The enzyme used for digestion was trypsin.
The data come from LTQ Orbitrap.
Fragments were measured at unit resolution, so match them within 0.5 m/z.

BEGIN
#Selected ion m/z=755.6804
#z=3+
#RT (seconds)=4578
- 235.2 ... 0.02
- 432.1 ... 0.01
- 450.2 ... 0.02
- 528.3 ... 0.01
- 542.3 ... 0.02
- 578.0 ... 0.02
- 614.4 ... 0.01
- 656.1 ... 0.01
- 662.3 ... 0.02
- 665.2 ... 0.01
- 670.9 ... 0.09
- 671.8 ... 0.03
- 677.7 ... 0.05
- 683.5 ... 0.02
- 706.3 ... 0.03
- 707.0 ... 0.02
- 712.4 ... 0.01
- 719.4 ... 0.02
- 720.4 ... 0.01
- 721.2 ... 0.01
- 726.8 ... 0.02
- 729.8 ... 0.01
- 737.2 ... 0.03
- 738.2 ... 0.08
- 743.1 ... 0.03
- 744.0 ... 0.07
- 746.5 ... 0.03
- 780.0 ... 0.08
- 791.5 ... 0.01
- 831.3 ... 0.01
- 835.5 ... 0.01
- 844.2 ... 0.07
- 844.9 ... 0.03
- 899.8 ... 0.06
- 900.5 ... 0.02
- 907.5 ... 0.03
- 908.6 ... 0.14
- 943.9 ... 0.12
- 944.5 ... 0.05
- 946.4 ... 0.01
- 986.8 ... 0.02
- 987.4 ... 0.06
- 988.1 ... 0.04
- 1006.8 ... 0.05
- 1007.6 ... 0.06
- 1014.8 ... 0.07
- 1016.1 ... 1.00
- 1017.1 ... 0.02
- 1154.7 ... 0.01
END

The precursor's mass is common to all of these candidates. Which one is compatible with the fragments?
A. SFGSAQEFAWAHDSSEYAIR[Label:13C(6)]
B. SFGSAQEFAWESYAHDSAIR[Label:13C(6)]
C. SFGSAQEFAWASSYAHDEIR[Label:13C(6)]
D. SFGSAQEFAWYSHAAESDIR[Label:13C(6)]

Answer: A, SFGSAQEFAWAHDSSEYAIR[Label:13C(6)].

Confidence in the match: 0.99
Assigned peaks: y9 2+ (542.3), y11 2+ (670.9), y18 3+ (677.7), y12 2+ (706.3), y19 3+ (726.8), y13 2+ (780.0), b9-H2O (907.5), y15 2+ (908.6), y16 2+ (943.9), y17 2+ (987.4), y18 2+ (1016.1)